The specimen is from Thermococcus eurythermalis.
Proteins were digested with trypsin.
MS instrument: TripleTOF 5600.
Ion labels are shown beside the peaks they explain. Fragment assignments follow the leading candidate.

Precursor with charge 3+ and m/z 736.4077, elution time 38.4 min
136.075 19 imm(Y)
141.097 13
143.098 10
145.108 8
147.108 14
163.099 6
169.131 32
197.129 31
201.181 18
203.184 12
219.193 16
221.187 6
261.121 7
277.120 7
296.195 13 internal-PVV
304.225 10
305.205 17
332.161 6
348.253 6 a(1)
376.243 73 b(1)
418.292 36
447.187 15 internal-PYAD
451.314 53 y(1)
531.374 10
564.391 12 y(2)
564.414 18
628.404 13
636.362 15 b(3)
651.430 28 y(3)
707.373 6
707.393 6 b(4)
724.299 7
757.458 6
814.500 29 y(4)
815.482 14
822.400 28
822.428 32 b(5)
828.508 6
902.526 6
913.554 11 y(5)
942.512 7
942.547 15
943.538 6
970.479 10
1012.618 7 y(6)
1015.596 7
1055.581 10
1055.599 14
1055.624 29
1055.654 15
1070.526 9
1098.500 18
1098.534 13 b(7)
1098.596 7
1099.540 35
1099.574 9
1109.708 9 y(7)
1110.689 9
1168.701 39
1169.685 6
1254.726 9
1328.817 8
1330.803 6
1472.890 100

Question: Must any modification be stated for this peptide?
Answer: Yes. Modification entry: an iTRAQ 8-plex tag on the N-terminus and an iTRAQ 8-plex tag on K14.

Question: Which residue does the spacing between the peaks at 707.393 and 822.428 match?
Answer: Gap 115.035: aspartate (D), residue mass 115.027.

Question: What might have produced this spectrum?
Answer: (itraq8)-APYADFEPVVYSLK(itraq8)
Confidence in the match: 99%

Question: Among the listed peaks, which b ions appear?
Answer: b1, b3, b4, b5 and b7.

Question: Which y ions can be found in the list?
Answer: y1, y2, y3, y4, y5, y6 and y7.

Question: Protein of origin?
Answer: KaiC-like domain-containing protein (TEU_07385, A0A097QUP1), residues 214 to 227.

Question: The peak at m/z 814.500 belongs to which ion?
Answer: m/z 814.500 is due to y(4), that is, the last 4 residues (YSLK), charge 1+.